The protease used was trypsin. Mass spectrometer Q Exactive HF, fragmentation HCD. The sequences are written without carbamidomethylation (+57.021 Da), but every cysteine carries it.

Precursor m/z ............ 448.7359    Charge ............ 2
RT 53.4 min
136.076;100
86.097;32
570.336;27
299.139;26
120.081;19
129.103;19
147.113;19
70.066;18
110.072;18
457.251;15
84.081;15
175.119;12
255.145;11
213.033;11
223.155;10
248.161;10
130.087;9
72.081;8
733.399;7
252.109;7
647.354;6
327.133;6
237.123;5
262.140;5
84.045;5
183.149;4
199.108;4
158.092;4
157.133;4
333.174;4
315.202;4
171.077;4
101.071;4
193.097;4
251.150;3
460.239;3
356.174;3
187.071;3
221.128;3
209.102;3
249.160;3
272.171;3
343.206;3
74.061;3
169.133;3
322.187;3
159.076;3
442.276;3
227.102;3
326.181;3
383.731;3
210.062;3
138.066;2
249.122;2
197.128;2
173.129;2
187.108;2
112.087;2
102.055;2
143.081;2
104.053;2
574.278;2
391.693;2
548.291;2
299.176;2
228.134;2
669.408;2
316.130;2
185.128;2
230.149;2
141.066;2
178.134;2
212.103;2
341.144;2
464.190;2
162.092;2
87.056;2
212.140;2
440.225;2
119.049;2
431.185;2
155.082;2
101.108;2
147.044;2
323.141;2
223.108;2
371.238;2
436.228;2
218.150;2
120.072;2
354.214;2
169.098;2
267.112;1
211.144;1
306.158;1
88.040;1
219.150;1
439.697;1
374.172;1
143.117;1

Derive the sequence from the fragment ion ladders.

A precursor at m/z 448.7359 with charge 2+ means a neutral mass of 895.457 Da.

Take water plus a proton (19.018) as the start and read the y series from the C-terminus:
y1 175.119: +156.101 = R
y2 272.171: +97.052 = P
y3 343.206: +71.035 = A
y4 457.251: +114.045 = N
y5 570.336: +113.085 = L/I
y6 733.399: +163.063 = Y
The whole peptide (MH+) lies 163.07 above the last y ion, matching Y

Spectrum assigned to YYINAPR (calc. 895.455 Da). Telling L from I takes more than these masses.

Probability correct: 0.99
Labelled peaks:
175.119  y1
272.171  y2
343.206  y3
457.251  y4
570.336  y5
733.399  y6
327.133  b2
158.092  y1-NH3
255.145  y2-NH3
326.181  y3-NH3
299.139  a2
169.098  int(AP)
228.134  int(IN)
70.066  imm(P)
86.097  imm(L/I)
87.056  imm(N)
112.087  imm(R-NH3)
136.076  imm(Y)